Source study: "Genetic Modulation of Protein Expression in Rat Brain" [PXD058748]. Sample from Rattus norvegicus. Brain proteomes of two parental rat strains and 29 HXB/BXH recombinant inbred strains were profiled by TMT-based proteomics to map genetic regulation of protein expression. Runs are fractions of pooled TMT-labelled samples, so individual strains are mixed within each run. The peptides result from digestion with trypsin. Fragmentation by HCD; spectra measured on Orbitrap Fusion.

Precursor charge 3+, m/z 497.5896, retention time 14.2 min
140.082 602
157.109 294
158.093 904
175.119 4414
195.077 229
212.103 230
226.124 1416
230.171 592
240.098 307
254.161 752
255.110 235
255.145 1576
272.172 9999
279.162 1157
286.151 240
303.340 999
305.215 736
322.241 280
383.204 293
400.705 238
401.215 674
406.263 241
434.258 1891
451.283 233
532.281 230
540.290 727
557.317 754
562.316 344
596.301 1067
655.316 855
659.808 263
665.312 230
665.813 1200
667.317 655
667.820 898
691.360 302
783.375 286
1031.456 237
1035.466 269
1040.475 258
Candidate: [TMTpro]-EQEQDREPR
Probability correct: 99%
Mods: a TMTpro tag on the N-terminus
Elemental formula: C54[13C]7H100N18[15N]2O23
Monoisotopic mass: 1489.7446 Da
Intensity explained: 73%
Bonds covered: 7 of 8
Residues the ladder does not order: Q4-D5
Peaks accounted for: y1-H2O 157.109 | y1-NH3 158.093 | y1 175.119 | y2-H2O 254.161 | y2-NH3 255.145 | y2 272.172 | y4^2 279.162 | RE internal 286.151 | cleaved tag 305.215 | y3-H2O 383.204 | y6^2 400.705 | y3 401.215 | a1 406.263 | b1 434.258 | y4-NH3 540.290 | y4 557.317 | b2 562.316 | y5-NH3 655.316 | b3 691.360 | y6-NH3 783.375 | y8-NH3 1040.475